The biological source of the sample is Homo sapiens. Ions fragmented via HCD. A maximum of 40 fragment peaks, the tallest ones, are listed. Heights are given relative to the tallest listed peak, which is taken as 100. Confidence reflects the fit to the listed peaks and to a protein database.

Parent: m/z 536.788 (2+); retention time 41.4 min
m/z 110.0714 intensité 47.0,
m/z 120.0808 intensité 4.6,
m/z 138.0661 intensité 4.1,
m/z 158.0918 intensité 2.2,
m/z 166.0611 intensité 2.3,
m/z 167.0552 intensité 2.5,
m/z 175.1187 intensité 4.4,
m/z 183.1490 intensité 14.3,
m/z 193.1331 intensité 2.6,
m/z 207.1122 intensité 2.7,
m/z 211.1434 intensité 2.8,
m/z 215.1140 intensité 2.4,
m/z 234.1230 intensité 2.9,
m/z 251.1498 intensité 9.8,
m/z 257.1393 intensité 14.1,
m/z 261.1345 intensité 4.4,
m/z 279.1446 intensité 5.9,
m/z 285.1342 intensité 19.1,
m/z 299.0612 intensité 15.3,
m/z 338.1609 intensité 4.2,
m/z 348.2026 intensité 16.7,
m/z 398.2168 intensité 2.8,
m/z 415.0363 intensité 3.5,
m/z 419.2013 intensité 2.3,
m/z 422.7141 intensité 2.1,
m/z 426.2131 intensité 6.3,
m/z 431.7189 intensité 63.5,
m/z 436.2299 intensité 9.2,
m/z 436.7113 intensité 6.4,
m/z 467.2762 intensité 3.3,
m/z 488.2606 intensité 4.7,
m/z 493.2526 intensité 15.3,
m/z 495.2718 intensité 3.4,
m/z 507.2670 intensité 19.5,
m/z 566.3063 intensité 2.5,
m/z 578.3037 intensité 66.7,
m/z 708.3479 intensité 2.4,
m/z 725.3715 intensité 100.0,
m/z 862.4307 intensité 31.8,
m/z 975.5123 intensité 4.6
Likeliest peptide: PLHFAAGFGR, 0.99
Modifications: none
Explained intensity: 85%
Cleavages seen: 7 of 9
Order not fixed by the main ion series: G7-G9
Peak assignments:
  175.1187 y1
  436.2299 y4
  507.2670 y5
  578.3037 y6
  725.3715 y7
  862.4307 y8
  431.7189 y8²⁺
  975.5123 y9
  488.2606 y9²⁺
  211.1434 b2
  348.2026 b3
  495.2718 b4
  566.3063 b5
  158.0918 y1-NH3
  215.1140 y2-NH3
  419.2013 y4-NH3
  708.3479 y7-NH3
  193.1331 b2-H2O
  183.1490 a2
  467.2762 a4
  251.1498 internal-LH
  257.1393 internal-HF-CO
  285.1342 internal-HF
  398.2168 internal-LHF
  110.0714 imm. H
  120.0808 imm. F